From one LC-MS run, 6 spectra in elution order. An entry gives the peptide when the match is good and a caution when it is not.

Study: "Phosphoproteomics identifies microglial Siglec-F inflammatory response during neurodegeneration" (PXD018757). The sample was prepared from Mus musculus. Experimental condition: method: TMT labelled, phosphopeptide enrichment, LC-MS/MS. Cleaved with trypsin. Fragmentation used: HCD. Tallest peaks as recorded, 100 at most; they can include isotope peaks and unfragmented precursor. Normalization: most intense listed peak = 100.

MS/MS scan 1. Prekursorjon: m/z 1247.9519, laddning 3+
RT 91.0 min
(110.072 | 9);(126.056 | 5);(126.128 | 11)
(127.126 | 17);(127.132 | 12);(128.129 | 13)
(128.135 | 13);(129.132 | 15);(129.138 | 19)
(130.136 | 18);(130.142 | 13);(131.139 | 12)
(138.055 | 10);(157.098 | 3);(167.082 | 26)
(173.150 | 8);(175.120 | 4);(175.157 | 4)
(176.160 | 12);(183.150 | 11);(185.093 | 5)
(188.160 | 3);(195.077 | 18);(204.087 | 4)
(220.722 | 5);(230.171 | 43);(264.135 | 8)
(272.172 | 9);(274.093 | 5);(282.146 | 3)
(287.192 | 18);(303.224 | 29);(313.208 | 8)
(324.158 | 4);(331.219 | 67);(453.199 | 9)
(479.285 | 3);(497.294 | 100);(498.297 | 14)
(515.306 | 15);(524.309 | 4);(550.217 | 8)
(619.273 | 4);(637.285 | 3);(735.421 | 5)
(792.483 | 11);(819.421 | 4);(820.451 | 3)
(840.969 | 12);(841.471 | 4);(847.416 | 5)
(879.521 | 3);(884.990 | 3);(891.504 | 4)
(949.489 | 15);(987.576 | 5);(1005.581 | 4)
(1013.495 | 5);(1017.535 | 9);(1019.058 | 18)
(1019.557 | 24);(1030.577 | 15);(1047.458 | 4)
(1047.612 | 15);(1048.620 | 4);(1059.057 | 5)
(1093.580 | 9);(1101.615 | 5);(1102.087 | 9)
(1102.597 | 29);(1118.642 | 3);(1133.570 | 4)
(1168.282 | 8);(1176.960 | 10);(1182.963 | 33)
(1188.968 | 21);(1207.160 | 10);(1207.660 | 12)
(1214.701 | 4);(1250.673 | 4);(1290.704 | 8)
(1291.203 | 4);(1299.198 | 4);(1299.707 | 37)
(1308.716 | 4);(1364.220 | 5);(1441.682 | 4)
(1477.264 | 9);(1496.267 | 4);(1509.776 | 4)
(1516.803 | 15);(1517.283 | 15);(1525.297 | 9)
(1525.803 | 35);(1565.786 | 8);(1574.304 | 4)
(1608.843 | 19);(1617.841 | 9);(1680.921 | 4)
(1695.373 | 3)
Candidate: (tmt)-TPS(ph)PPEEPSPLPS(ph)PTASPNHTLAPASPAPVRPR
Estimated confidence: strong
Molecular formula: C156[13C]4H256N43[15N]O55P2
Backbone bonds with an ion: 13 of 32
Explained peaks:
  175.120 y1
  272.172 y2
  792.483 y7
  879.521 y8
  1047.612 y10
  524.309 y10++
  1118.642 y11
  735.421 y14++
  1680.921 y16
  840.969 y16++
  1019.058 y20++
  1574.304 y30++
  331.219 b1
  1047.458 b7
  1441.682 b11
  1030.577 y10-NH3
  515.306 y10-H2O++
  1101.615 y11-NH3
  1214.701 y12-NH3
  1102.087 y22-H3PO4++
  1207.160 y24-H3PO4++
  1250.673 y25-H3PO4++
  1299.198 y26-H3PO4++
  1525.297 y30-H3PO4++
  1565.786 y30-NH3++
  497.294 b3-H3PO4
  820.451 b6-H3PO4
  949.489 b7-H3PO4
  1133.570 b9-H3PO4
  303.224 a1
  157.098 int PS-CO
  167.082 int PS-H2O
  185.093 int PS
  264.135 int PSP-H2O
  282.146 int PSP
  324.158 int PPE
  453.199 int PPEE
  637.285 int PPEEPS
  110.072 imm. H
  230.171 intact tag
  126.128 tag reporter
  127.126 tag reporter
  127.132 tag reporter
  128.129 tag reporter
  128.135 tag reporter
  129.132 tag reporter
  129.138 tag reporter
  130.136 tag reporter
  130.142 tag reporter
  131.139 tag reporter
  498.297 b3-H3PO4 M+1
  841.471 y16++ M+1
  1019.557 y20++ M+1
  1048.620 y10 M+1
  1207.660 y24-H3PO4++ M+1

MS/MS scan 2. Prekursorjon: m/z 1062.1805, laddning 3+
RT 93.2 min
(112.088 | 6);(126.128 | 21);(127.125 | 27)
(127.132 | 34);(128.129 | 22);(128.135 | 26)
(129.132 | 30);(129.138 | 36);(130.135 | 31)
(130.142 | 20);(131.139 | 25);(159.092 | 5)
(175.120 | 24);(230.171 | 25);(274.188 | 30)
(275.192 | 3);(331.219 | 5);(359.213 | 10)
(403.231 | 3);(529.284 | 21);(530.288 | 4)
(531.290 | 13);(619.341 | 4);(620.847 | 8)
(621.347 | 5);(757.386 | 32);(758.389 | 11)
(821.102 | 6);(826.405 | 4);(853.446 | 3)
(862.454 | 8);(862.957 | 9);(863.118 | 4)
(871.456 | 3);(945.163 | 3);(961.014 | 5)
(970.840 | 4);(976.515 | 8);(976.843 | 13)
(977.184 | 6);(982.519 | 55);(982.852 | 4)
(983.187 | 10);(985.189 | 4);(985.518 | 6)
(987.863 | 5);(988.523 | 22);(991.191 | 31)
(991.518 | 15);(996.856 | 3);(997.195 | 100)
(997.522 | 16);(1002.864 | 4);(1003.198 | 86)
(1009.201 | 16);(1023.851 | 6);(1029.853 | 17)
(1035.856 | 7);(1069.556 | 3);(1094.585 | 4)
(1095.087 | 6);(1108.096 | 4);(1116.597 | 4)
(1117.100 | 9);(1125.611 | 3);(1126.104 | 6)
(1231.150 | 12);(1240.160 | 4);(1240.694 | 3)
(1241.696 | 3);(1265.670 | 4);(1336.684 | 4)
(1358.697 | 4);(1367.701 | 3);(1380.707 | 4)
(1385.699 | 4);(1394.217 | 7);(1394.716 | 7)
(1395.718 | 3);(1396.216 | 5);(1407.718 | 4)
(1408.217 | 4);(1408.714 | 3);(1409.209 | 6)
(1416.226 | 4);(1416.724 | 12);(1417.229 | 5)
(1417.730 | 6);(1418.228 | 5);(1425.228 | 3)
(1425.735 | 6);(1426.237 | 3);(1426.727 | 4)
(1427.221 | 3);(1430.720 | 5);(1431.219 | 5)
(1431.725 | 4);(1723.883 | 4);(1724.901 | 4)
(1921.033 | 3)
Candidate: (tmt)-ETSPT(ph)RGEPVPAWEGK(tmt)S(ph)PEQEVR
Estimated confidence: moderate
Other contenders: (tmt)-ETS(ph)PTRGEPVPAWEGK(tmt)S(ph)PEQEVR, very weak
The site of the modification is ambiguous.
Protein match: Microtubule-associated protein 1A (Map1a, Q9QYR6)
Explained peaks, taking the likeliest candidate:
  175.120 y1
  274.188 y2
  403.231 y3
  531.290 y4
  757.386 y6
  359.213 b1
  826.405 y7-H3PO4
  1240.694 y9-H3PO4
  620.847 y9-H3PO4++
  862.454 y13-H3PO4++
  529.284 b3-H2O
  1069.556 b8-H3PO4
  1265.670 b10-H3PO4
  331.219 a1
  112.088 imm. R-NH3
  159.092 imm. W
  230.171 intact tag
  126.128 tag reporter
  127.125 tag reporter
  127.132 tag reporter
  128.129 tag reporter
  128.135 tag reporter
  129.132 tag reporter
  129.138 tag reporter
  130.135 tag reporter
  130.142 tag reporter
  131.139 tag reporter
  275.192 y2 M+1
  530.288 b3-H2O M+1
  621.347 y9-H3PO4++ M+1
  758.389 y6 M+1
  862.957 y13-H3PO4++ M+1
  1241.696 y9-H3PO4 M+1

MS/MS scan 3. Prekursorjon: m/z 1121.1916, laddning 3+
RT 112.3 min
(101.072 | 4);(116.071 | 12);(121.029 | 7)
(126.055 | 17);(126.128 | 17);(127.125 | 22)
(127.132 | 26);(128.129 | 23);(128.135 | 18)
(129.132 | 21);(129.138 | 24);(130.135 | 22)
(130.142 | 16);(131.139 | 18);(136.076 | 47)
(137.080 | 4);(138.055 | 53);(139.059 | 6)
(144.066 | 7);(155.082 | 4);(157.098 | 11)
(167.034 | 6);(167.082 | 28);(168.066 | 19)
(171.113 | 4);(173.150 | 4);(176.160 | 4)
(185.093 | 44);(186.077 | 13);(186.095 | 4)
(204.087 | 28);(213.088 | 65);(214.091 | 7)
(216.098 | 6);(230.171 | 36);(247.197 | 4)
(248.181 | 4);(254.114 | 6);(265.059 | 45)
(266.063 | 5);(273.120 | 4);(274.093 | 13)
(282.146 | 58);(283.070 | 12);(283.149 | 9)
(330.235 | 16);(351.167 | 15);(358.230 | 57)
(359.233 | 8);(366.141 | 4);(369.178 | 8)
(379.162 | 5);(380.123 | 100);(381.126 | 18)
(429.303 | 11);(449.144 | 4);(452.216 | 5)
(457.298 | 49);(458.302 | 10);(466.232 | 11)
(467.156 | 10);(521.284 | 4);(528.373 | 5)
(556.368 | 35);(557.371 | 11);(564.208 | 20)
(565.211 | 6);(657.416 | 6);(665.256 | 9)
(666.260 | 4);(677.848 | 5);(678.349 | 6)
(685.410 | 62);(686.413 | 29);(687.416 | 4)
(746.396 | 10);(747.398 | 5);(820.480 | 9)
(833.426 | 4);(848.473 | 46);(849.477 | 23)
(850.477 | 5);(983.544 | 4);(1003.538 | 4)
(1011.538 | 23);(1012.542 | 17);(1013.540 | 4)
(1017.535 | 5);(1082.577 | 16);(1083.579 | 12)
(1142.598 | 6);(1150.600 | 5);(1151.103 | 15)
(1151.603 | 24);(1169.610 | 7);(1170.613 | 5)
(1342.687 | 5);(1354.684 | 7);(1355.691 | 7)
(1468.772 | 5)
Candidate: (tmt)-QVVEYYASQGISPGAPRPST(ph)PAMTPSPS(ph)P
Estimated confidence: weak
Other contenders: (tmt)-QVVEYYASQGIS(ph)PGAPRPSTPAMTPSPS(ph)P, very weak; (tmt)-QVVEYYASQGISPGAPRPS(ph)TPAMTPSPS(ph)P, very weak
The site of the modification is ambiguous.
Protein match: Copine-6 (Cpne6, Q9Z140)
Explained peaks, taking the likeliest candidate:
  116.071 y1
  283.070 y2
  380.123 y3
  467.156 y4
  564.208 y5
  665.256 y6
  358.230 b1
  457.298 b2
  556.368 b3
  685.410 b4
  848.473 b5
  1011.538 b6
  1082.577 b7
  1169.610 b8
  1354.684 b10
  185.093 y2-H3PO4
  265.059 y2-H2O
  282.146 y3-H3PO4
  369.178 y4-H3PO4
  449.144 y4-H2O
  466.232 y5-H3PO4
  1151.603 b8-H2O
  1150.600 b20-H3PO4++
  330.235 a1
  429.303 a2
  528.373 a3
  657.416 a4
  820.480 a5
  983.544 a6
  155.082 int PG
  171.113 int GI
  216.098 int SQ
  273.120 int SQG
  101.072 imm. Q
  136.076 imm. Y
  230.171 intact tag
  126.128 tag reporter
  127.125 tag reporter
  127.132 tag reporter
  128.129 tag reporter
  128.135 tag reporter
  129.132 tag reporter
  129.138 tag reporter
  130.135 tag reporter
  130.142 tag reporter
  131.139 tag reporter
  137.080 imm. Y M+1
  186.095 y2-H3PO4 M+1
  266.063 y2-H2O M+1
  283.149 y3-H3PO4 M+1
  359.233 b1 M+1
  381.126 y3 M+1
  458.302 b2 M+1
  557.371 b3 M+1
  565.211 y5 M+1
  666.260 y6 M+1
  686.413 b4 M+1
  687.416 b4 M+2
  849.477 b5 M+1
  850.477 b5 M+2
  1012.542 b6 M+1
  1013.540 b6 M+2
  1083.579 b7 M+1
  1170.613 b8 M+1
  1355.691 b10 M+1

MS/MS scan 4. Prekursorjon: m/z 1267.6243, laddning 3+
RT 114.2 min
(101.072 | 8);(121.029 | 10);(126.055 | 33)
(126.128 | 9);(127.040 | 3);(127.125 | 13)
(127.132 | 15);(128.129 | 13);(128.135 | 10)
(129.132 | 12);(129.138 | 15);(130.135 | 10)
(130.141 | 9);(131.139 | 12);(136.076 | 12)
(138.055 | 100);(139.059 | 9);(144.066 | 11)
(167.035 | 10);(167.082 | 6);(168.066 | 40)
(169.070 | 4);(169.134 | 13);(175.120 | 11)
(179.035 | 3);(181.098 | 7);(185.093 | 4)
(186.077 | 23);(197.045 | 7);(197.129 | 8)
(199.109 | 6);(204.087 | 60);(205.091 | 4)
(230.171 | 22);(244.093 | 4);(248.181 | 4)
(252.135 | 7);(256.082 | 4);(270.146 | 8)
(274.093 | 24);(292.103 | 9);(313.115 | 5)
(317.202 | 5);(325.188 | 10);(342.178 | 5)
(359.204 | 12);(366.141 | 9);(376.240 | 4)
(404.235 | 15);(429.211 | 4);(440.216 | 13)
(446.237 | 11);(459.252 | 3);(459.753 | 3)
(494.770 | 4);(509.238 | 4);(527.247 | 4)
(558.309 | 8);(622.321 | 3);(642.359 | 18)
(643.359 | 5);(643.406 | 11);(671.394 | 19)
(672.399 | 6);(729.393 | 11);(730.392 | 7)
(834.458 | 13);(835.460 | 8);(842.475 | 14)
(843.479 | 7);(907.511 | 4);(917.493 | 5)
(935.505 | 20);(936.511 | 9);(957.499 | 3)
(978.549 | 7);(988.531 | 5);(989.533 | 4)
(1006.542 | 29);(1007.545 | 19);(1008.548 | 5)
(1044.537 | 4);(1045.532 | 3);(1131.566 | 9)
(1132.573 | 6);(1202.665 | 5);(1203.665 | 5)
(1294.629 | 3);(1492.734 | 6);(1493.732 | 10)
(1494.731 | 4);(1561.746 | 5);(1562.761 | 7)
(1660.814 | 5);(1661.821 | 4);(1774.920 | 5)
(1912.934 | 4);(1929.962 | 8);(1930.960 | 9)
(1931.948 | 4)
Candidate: (tmt)-SSPGLYTAPVQDSLQPTAVS(ph)PTYSSDISPVSPSR
Estimated confidence: very strong
Molecular formula: C160[13C]4H260N40[15N]O60P
Backbone bonds with an ion: 19 of 33
Protein match: Synaptopodin (Synpo, Q8CC35)
Explained peaks:
  175.120 y1
  359.204 y3
  446.237 y4
  642.359 y6
  729.393 y7
  842.475 y8
  957.499 y9
  1044.537 y10
  1131.566 y11
  1294.629 y12
  1492.734 y14
  317.202 b1
  404.235 b2
  558.309 b4
  671.394 b5
  834.458 b6
  935.505 b7
  1006.542 b8
  1202.665 b10
  342.178 y3-NH3
  429.211 y4-NH3
  1561.746 y15-H3PO4
  1660.814 y16-H3PO4
  1929.962 y19-H3PO4
  917.493 b7-H2O
  988.531 b8-H2O
  376.240 a2
  907.511 a7
  978.549 a8
  252.135 int TAP-H2O
  270.146 int TAP
  325.188 int PVQ
  440.216 int PVQD
  527.247 int PVQDS
  101.072 imm. Q
  136.076 imm. Y
  230.171 intact tag
  126.128 tag reporter
  127.125 tag reporter
  127.132 tag reporter
  128.129 tag reporter
  128.135 tag reporter
  129.132 tag reporter
  129.138 tag reporter
  130.135 tag reporter
  130.141 tag reporter
  131.139 tag reporter
  643.359 y6 M+1
  672.399 b5 M+1
  730.392 y7 M+1
  835.460 b6 M+1
  843.479 y8 M+1
  936.511 b7 M+1
  989.533 b8-H2O M+1
  1007.545 b8 M+1
  1008.548 b8 M+2
  1045.532 y10 M+1
  1132.573 y11 M+1
  1203.665 b10 M+1
  1493.732 y14 M+1
  1494.731 y14 M+2
  1562.761 y15-H3PO4 M+1
  1661.821 y16-H3PO4 M+1
  1930.960 y19-H3PO4 M+1
  1931.948 y19-H3PO4 M+2

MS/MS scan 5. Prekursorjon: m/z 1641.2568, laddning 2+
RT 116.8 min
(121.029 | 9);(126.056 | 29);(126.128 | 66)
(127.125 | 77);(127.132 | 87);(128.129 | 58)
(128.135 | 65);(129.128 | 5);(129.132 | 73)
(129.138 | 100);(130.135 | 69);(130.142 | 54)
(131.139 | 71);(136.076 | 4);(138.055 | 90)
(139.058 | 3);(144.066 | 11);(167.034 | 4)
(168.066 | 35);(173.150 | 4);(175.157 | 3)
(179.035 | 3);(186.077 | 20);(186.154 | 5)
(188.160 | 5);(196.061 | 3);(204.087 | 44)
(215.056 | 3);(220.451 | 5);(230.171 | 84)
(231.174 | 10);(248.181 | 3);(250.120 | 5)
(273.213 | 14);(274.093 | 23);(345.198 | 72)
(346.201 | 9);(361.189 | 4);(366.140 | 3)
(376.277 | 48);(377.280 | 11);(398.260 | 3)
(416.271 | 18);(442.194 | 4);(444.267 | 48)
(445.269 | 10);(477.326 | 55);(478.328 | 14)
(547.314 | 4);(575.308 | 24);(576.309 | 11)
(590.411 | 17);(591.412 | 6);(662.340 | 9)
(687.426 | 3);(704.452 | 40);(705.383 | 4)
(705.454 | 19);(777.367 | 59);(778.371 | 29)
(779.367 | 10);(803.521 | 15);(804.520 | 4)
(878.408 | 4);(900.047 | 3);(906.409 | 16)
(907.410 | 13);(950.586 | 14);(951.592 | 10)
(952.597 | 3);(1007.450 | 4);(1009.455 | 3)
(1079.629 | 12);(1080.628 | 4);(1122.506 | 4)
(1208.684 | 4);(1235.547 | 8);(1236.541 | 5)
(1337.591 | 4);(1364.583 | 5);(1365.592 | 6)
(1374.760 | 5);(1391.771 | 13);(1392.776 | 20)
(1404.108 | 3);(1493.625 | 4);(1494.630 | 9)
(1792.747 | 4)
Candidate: (tmt)-DVMSDETNNEETES(ph)PSQEFVNITK(tmt)
Estimated confidence: moderate
Other contenders: (tmt)-DVMSDETNNEET(ph)ESPSQEFVNITK(tmt), very weak
The site of the modification is ambiguous.
Protein match: Microtubule-associated protein 1B (Map1b, P14873)
Explained peaks, taking the likeliest candidate:
  376.277 y1
  477.326 y2
  590.411 y3
  704.452 y4
  803.521 y5
  950.586 y6
  1079.629 y7
  1391.771 y10
  345.198 b1
  444.267 b2
  575.308 b3
  662.340 b4
  777.367 b5
  906.409 b6
  1007.450 b7
  1235.547 b9
  1364.583 b10
  1493.625 b11
  687.426 y4-NH3
  1374.760 y10-NH3
  1792.747 b14-H3PO4
  416.271 a2
  547.314 a3
  361.189 int FVN
  442.194 int PSQE
  230.171 intact tag
  126.128 tag reporter
  127.125 tag reporter
  127.132 tag reporter
  128.129 tag reporter
  128.135 tag reporter
  129.128 tag reporter
  129.132 tag reporter
  129.138 tag reporter
  130.135 tag reporter
  130.142 tag reporter
  131.139 tag reporter
  231.174 intact tag M+1
  346.201 b1 M+1
  377.280 y1 M+1
  445.269 b2 M+1
  478.328 y2 M+1
  576.309 b3 M+1
  591.412 y3 M+1
  705.454 y4 M+1
  778.371 b5 M+1
  779.367 b5 M+2
  804.520 y5 M+1
  907.410 b6 M+1
  951.592 y6 M+1
  952.597 y6 M+2
  1080.628 y7 M+1
  1236.541 b9 M+1
  1365.592 b10 M+1
  1392.776 y10 M+1

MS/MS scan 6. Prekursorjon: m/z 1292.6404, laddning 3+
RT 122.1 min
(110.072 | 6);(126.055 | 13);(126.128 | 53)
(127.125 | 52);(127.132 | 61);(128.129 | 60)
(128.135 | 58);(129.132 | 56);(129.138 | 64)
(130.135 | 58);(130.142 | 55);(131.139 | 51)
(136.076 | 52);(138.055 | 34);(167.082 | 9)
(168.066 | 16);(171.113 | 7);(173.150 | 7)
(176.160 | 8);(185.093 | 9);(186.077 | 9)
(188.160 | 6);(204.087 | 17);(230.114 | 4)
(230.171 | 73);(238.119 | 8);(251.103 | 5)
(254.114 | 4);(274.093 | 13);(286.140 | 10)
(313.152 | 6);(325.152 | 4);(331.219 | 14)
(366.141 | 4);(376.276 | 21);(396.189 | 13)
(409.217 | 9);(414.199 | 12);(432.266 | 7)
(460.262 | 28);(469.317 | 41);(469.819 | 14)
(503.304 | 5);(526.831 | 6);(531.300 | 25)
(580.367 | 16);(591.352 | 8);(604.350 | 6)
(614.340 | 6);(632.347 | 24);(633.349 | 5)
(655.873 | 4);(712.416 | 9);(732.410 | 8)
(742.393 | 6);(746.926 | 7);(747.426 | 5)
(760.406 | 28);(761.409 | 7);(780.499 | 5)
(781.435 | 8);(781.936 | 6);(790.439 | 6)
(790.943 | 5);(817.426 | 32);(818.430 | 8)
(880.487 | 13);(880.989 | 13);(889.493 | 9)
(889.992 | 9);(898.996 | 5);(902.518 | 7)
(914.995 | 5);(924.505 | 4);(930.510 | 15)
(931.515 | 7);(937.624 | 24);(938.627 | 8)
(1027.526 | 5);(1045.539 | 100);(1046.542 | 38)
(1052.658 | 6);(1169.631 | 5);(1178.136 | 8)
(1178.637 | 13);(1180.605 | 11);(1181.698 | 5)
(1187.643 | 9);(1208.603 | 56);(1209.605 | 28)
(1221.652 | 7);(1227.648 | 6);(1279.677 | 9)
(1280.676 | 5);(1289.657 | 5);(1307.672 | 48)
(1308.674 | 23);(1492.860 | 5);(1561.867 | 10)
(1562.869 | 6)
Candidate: (tmt)-TEATQGLDYVPSAGTIS(ph)PTSS(ph)LEEDK(tmt)GFK(tmt)
Estimated confidence: weak
Other contenders: (tmt)-TEATQGLDYVPS(ph)AGTISPTSS(ph)LEEDK(tmt)GFK(tmt), very weak; (tmt)-TEATQGLDYVPSAGT(ph)ISPTSS(ph)LEEDK(tmt)GFK(tmt), very weak
The site of the modification is ambiguous.
Protein match: Microtubule-associated protein 1A (Map1a, Q9QYR6)
Explained peaks, taking the likeliest candidate:
  376.276 y1
  580.367 y3
  937.624 y4
  469.317 y4++
  1052.658 y5
  526.831 y5++
  1181.698 y6
  591.352 y6++
  655.873 y7++
  712.416 y8++
  331.219 b1
  460.262 b2
  531.300 b3
  632.347 b4
  760.406 b5
  817.426 b6
  930.510 b7
  1045.539 b8
  1208.603 b9
  1307.672 b10
  746.926 y9-H3PO4++
  790.439 y10-H3PO4++
  889.493 y12-H3PO4++
  614.340 b4-H2O
  742.393 b5-H2O
  1027.526 b8-H2O
  1289.657 b10-H2O
  432.266 a2
  503.304 a3
  604.350 a4
  732.410 a5
  902.518 a7
  1180.605 a9
  1279.677 a10
  167.082 int PS-H2O
  171.113 int GL
  185.093 int PS
  230.114 int TQ
  286.140 int GLD
  313.152 int PSAG
  414.199 int QGLD
  136.076 imm. Y
  230.171 intact tag
  126.128 tag reporter
  127.125 tag reporter
  127.132 tag reporter
  128.129 tag reporter
  128.135 tag reporter
  129.132 tag reporter
  129.138 tag reporter
  130.135 tag reporter
  130.142 tag reporter
  131.139 tag reporter
  469.819 y4++ M+1
  633.349 b4 M+1
  747.426 y9-H3PO4++ M+1
  761.409 b5 M+1
  790.943 y10-H3PO4++ M+1
  818.430 b6 M+1
  889.992 y12-H3PO4++ M+1
  931.515 b7 M+1
  938.627 y4 M+1
  1046.542 b8 M+1
  1209.605 b9 M+1
  1280.676 a10 M+1
  1308.674 b10 M+1